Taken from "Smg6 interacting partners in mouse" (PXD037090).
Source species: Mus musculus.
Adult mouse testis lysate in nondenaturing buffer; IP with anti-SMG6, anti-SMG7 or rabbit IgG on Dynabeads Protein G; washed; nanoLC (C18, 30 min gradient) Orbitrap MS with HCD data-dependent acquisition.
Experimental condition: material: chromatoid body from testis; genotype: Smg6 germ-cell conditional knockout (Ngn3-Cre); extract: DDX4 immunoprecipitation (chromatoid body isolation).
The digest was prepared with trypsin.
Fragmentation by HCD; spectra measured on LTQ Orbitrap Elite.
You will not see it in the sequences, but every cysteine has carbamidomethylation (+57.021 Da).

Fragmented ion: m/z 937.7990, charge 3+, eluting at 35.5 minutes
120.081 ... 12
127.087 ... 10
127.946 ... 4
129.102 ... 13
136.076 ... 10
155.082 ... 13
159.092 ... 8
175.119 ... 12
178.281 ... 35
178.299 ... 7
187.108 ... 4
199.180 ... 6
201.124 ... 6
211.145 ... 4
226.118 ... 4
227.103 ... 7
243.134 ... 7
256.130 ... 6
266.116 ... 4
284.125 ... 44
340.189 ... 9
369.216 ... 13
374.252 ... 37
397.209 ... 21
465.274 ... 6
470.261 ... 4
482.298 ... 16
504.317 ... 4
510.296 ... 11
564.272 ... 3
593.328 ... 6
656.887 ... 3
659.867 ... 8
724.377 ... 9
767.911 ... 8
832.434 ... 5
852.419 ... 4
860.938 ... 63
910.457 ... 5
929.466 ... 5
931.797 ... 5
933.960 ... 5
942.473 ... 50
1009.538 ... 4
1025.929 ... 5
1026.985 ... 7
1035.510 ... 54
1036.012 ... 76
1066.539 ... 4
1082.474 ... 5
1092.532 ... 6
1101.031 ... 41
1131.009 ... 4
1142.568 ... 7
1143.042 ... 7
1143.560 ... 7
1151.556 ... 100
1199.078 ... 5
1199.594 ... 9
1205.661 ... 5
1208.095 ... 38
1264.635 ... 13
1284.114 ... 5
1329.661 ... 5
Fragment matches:
175.119  y1 +R
374.252  y3 +KA
659.867  y11^2+
767.911  y13^2+ +SE
832.434  y14^2+ +E
860.938  y15^2+ +G
1035.510  y17^2+ +W[+15.9949]F
1101.031  y18^2+ +M
1151.556  y19^2+ +T
1208.095  y20^2+ +L
1264.635  y21^2+ +L
155.082  b2 +GP
284.125  b3 +E
397.209  b4 +L
510.296  b5 +L
852.419  y15-NH3^2+
1026.985  y17-NH3^2+
1143.042  y19-NH3^2+
1199.078  y20-H2O^2+
1199.594  y20-NH3^2+
266.116  b3-H2O
593.328  b6-H2O
127.087  a2
256.130  a3
369.216  a4
482.298  a5
931.797  precursor-H2O^3+
227.103  int(PE)
243.134  int(EL)
340.189  int(PEL)
120.081  immonium F
159.092  immonium W
1036.012  y17^2+ iso1
Possible identities:
  GPELLTMW[+15.9949]FGESEANVREIFDKAR (medium)
  GPELLTM[+15.9949]WFGESEANVREIFDKAR (very low)
The doubt is over which residue is modified.
Source protein: Transitional endoplasmic reticulum ATPase (Vcp, Q01853)
Position in protein: 544-567